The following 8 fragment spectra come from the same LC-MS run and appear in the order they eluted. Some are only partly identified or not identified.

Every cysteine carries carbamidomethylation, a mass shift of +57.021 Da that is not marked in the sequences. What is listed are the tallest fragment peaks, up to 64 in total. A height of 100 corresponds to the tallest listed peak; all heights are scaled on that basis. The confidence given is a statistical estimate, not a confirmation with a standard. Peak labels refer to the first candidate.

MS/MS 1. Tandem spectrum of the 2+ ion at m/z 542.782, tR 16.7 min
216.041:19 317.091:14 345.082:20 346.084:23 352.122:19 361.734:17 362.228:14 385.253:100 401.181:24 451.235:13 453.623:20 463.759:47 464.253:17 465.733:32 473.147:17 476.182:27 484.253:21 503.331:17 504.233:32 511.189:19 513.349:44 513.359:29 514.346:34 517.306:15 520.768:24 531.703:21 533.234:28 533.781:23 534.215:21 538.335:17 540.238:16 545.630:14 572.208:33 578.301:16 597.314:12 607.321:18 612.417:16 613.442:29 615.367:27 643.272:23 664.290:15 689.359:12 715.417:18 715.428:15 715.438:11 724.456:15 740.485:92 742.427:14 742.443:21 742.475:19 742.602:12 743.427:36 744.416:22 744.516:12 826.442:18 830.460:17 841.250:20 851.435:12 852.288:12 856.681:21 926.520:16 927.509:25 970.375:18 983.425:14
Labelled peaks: y3+ 385.253; y4+ 513.349; y5+ 612.417; y6+ 740.485; b2+ 345.082; b3+ 473.147; b4+ 572.208; y6-NH3++ 362.228; a2+ 317.091; prec-H2O++ 533.781; imm(Y(ph)) 216.041
First choice: TY[Phospho]QVKPIR, 0.98
Modified residues: phosphorylation on Y2 | Chemical formula: C46H78N13O15P | Share of listed intensity explained: 27% | Organism: Homo sapiens

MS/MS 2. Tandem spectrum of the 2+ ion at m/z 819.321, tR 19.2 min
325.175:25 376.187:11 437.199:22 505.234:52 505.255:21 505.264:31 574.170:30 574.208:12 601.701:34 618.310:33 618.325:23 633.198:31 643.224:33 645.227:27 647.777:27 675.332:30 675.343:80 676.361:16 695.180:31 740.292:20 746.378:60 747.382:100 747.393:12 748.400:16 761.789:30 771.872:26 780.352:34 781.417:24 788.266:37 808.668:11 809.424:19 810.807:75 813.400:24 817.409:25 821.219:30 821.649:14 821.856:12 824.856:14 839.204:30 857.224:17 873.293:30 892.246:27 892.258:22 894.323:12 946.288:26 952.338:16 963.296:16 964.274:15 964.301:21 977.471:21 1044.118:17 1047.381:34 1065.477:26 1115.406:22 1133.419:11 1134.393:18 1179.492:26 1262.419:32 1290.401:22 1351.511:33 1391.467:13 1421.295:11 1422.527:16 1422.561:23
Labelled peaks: y3+ 376.187; y4+ 505.234; y5+ 618.325; y6+ 675.343; y7+ 746.378; y8+ 817.409; y11+ 1179.492; y12+ 1422.527; b6+ 821.219; b7+ 892.258; b8+ 963.296; b10+ 1133.419; b11+ 1262.419; b10-H2O+ 1115.406; prec-NH3++ 810.807
First choice: SQY[Phospho]DSCAAGLESNR, 0.75 / SQYDS[Phospho]CAAGLESNR, 0.15 / S[Phospho]QYDSCAAGLESNR, 0.10
The fragments leave the site open.
Organism: Homo sapiens

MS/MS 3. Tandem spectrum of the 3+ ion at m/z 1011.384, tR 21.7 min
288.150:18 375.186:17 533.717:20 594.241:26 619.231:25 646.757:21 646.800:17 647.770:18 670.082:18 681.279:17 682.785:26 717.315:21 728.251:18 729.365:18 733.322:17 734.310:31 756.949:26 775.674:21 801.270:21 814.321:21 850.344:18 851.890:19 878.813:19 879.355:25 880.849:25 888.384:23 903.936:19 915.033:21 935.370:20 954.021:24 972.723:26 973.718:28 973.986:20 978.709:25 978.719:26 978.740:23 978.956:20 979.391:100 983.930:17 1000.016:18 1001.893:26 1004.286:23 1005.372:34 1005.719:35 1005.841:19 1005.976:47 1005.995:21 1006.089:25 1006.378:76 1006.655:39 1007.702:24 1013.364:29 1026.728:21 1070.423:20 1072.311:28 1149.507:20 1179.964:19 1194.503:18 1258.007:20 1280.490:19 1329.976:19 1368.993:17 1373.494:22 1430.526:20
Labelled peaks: y6+ 734.310; y8+ 935.370; y9++ 533.717; y11++ 646.757; b3+ 288.150; b4+ 375.186; y12-H3PO4++ 681.279; y22-H3PO4++ 1280.490; prec-H3PO4+++ 978.719; prec-H2O+++ 1005.372; prec-NH3+++ 1005.719
First choice: SSLSNNECGS[Phospho]LDKTS[Phospho]PEMSNSNNDER, 0.25 / SSLSNNECGSLDKT[Phospho]S[Phospho]PEMSNSNNDER, 0.25 / S[Phospho]SLSNNECGSLDKTS[Phospho]PEMSNSNNDER, 0.05 / SSLS[Phospho]NNECGSLDKTS[Phospho]PEMSNSNNDER, 0.05
The fragments leave the site open.

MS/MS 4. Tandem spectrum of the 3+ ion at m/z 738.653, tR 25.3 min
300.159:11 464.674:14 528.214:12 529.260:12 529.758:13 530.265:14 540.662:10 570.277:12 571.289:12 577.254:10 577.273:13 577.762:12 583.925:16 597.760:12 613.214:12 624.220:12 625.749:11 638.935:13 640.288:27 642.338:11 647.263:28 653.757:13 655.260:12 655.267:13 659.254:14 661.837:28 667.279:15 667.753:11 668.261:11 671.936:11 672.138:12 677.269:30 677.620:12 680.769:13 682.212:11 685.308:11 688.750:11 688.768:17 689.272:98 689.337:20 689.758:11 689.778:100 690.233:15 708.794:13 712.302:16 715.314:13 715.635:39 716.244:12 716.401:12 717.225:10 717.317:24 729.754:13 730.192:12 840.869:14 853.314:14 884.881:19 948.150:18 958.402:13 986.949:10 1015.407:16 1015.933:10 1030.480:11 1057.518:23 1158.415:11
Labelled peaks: y6+ 716.401; y9+ 1057.518; y9++ 529.260; y11++ 661.837; y13++ 840.869; y15+++ 638.935; y16++ 1015.407; b3+ 300.159; prec-CH4SO+++ 717.317; y9++ M+1 529.758; y9++ M+2 530.265
First choice: ALDM[Oxidation]SY[Phospho]DHKPEDEVELAR, 0.90
Modified residues: oxidation on M4 and phosphorylation on Y6 | Chemical formula: C90H141N24O37PS | Share of listed intensity explained: 16% | Organism: Homo sapiens

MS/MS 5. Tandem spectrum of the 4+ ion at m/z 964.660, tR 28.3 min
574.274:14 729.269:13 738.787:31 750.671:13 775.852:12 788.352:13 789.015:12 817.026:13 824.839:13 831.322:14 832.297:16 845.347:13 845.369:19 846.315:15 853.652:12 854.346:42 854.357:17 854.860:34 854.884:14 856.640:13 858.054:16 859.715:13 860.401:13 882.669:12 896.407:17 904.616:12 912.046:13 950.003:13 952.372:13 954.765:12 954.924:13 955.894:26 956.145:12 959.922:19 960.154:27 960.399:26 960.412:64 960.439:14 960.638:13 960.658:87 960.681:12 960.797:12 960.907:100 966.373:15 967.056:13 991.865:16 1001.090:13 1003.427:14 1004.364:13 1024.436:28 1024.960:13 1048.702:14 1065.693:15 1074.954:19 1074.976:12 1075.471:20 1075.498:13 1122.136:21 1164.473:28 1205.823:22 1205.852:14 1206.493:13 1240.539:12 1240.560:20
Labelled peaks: y10++ 574.274; y17++ 959.922; y18++ 1024.436; y19++ 1074.976; y22+++ 817.026; y23+++ 859.715; b9+ 1164.473; b6-H2O+ 831.322; b6-NH3+ 832.297; prec-H2O++++ 960.154; prec-NH3++++ 960.399; prec-H2O++++ M+1 960.412; prec-H2O++++ M+2 960.658; prec-H2O++++ M+3 960.907; y19++ M+1 1075.471
First choice: QISY[Phospho]NYSDLDQSNVTEETPEGEEHHPVADTENK, 0.45 / QISYNY[Phospho]SDLDQSNVTEETPEGEEHHPVADTENK, 0.15
The fragments leave the site open.

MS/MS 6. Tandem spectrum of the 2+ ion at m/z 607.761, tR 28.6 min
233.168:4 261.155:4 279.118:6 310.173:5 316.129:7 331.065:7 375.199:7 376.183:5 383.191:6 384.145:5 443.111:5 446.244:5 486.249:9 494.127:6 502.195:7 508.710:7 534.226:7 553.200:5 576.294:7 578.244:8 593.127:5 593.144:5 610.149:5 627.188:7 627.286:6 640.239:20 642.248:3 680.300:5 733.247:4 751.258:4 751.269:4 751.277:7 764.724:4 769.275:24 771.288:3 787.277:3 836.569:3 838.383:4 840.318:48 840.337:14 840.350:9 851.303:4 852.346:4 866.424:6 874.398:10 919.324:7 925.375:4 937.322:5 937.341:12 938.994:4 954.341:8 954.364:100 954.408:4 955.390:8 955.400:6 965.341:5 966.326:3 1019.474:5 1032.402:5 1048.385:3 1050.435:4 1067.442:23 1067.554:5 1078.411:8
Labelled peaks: y2+ 310.173; y3+ 553.200; y4+ 640.239; y5+ 769.275; y6+ 840.318; y7+ 954.364; y8+ 1067.442; y8++ 534.226; b2+ 261.155; b3+ 375.199; b4+ 446.244; y5-H2O+ 751.269; y7-NH3+ 937.341; y8-NH3+ 1050.435; a2+ 233.168; int(SY[Phospho]Y) 494.127
First choice: FLNAESY[Phospho]YK, 0.85 / FLNAESYY[Phospho]K, 0.15
The fragments leave the site open.
Modified residues: phosphorylation on Y7 | Chemical formula: C54H76N11O19P | Share of listed intensity explained: 50% | Organism: Homo sapiens

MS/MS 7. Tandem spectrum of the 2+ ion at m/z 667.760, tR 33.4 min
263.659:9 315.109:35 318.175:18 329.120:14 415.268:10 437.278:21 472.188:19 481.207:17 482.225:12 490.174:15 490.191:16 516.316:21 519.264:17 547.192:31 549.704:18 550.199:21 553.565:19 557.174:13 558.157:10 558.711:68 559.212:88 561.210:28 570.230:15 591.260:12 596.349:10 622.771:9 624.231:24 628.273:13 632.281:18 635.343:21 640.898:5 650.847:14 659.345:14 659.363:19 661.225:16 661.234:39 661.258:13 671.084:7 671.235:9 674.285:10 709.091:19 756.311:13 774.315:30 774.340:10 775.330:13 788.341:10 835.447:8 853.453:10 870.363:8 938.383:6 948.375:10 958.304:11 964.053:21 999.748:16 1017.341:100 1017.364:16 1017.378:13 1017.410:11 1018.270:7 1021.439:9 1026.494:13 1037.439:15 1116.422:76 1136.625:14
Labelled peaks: y3+ 547.192; y4+ 661.234; y5+ 774.315; y6+ 1017.341; y7+ 1116.422; y7++ 558.711; b3+ 318.175; b4+ 561.210; b5+ 674.285; b6+ 788.341; y5-H2O+ 756.311; y7-H2O++ 549.704; y7-NH3++ 550.199; int(FVY[Phospho]) 490.174; int(VY[Phospho]IN) 570.230; y7++ M+1 559.212
First choice: AFVY[Phospho]INEY[Phospho]R, 0.90
Modified residues: phosphorylation on Y4 and phosphorylation on Y8 | Chemical formula: C56H81N13O21P2 | Share of listed intensity explained: 46% | Organism: Homo sapiens

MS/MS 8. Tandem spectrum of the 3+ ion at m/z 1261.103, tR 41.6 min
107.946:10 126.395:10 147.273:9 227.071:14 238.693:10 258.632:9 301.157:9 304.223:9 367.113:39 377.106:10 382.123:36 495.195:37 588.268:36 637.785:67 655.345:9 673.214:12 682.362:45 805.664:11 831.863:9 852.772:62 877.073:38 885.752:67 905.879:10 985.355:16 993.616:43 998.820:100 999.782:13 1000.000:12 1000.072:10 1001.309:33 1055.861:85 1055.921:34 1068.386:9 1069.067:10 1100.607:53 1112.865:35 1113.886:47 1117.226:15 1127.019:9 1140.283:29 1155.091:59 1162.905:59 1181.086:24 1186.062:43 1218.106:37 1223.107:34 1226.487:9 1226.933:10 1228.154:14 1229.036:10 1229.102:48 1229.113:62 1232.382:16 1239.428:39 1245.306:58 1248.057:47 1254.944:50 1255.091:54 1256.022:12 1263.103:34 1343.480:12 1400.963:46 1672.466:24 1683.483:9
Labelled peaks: y5+ 673.214; y15++ 885.752; y17++ 998.820; y19++ 1112.865; b4+ 495.195; b8+ 985.355; b12+ 1343.480; prec-H2O+++ 1255.091
First choice: FSEMMNNMGGDEDVDLPEVDGADDDS[Phospho]QDS[Phospho]DDEK, 0.60

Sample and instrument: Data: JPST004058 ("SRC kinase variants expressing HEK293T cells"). Organism(s): Homo sapiens. Recorded for this sample: strain: HEK293T; material: cell lysate; extract: TiO2 phosphopeptide enrichment. Cleavage enzyme: trypsin.